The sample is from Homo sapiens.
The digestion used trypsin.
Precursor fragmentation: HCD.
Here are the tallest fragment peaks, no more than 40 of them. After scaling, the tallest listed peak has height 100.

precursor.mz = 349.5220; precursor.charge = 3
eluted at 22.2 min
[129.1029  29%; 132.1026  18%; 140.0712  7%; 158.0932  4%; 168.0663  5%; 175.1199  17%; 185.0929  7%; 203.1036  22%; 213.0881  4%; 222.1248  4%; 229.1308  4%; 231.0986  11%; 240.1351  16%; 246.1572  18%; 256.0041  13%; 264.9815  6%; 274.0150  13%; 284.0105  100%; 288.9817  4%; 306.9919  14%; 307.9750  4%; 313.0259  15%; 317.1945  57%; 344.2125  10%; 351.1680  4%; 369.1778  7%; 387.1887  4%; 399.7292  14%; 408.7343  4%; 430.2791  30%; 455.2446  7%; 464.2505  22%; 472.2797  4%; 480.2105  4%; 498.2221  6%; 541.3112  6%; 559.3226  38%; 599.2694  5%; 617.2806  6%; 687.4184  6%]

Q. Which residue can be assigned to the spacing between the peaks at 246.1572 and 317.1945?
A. The gap is 71.0373, which matches alanine (A), residue mass 71.0371.

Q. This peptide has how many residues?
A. 9 residues long.

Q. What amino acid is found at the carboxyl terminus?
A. Arginine, written R.

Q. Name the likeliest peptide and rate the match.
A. TEEKEIAAR (confidence 0.99)

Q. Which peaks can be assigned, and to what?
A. 175.12 -> y1, 246.16 -> y2, 317.19 -> y3, 430.28 -> y4, 559.32 -> y5, 687.42 -> y6, 344.21 -> y6++, 408.73 -> y7++, 231.10 -> b2, 617.28 -> b5, 158.09 -> y1-NH3, 229.13 -> y2-NH3, 541.31 -> y5-H2O, 399.73 -> y7-H2O++, 464.25 -> y8-H2O++, 213.09 -> b2-H2O, 599.27 -> b5-H2O, 203.10 -> a2, 369.18 -> internal-EEK-H2O, 387.19 -> internal-EEK

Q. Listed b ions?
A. b2 and b5.

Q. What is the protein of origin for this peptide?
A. Transducin-like enhancer protein 4 (TLE4, Q04727), residues 234 to 242.